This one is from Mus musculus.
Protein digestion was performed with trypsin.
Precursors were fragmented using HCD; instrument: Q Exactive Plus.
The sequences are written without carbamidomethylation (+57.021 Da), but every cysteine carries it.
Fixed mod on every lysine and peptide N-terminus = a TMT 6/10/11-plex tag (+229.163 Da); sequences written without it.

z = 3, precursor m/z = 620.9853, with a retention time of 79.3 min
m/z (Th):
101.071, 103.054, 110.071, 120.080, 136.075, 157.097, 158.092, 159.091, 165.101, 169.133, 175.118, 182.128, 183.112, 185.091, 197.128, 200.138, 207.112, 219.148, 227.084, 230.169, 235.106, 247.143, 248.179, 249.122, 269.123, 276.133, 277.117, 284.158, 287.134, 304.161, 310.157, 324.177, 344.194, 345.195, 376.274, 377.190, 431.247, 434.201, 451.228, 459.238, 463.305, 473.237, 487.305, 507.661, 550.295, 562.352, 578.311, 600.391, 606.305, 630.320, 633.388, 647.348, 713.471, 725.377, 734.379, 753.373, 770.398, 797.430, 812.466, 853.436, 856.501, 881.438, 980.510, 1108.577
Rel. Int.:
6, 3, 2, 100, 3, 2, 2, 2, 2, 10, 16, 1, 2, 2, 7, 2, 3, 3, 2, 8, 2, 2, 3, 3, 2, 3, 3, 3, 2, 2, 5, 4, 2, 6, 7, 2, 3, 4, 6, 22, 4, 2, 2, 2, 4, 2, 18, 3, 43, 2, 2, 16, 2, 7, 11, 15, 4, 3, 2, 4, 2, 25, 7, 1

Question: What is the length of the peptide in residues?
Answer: 13 residues in total.

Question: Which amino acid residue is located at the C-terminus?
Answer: Arginine, symbol R.

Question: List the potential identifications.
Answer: DNFFQVFSPVFER
Est. probability: 99%

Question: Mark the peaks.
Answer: immonium Q (101.071), immonium F (120.080), int(SP-CO) (157.097), y1-NH3 (158.092), int(PV-CO) (169.133), y1 (175.118), int(SP) (185.091), int(PV) (197.128), int(FS-CO) (207.112), int(VF-CO) (219.148), tag ion (230.169), int(FS) (235.106), int(VF) (247.143), int(FE-CO) (249.122), int(FQ) (276.133), int(FE) (277.117), int(SPV) (284.158), y2-NH3 (287.134), y2 (304.161), y5++ (324.177), int(PVF) (344.194), b1 (345.195), a2 (431.247), y3-NH3 (434.201), y3 (451.228), b2 (459.238), int(PVFE) (473.237), y4 (550.295), a3 (578.311), b3 (606.305), y5-NH3 (630.320), y5 (647.348), a4 (725.377), y6 (734.379), b4 (753.373), a5 (853.436), b5 (881.438), y9 (1108.577)

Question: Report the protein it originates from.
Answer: DnaJ homolog subfamily C member 2 (Dnajc2, P54103), residues 176 to 188.

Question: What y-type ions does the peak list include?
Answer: y1, y2, y3, y4, y5, y6 and y9.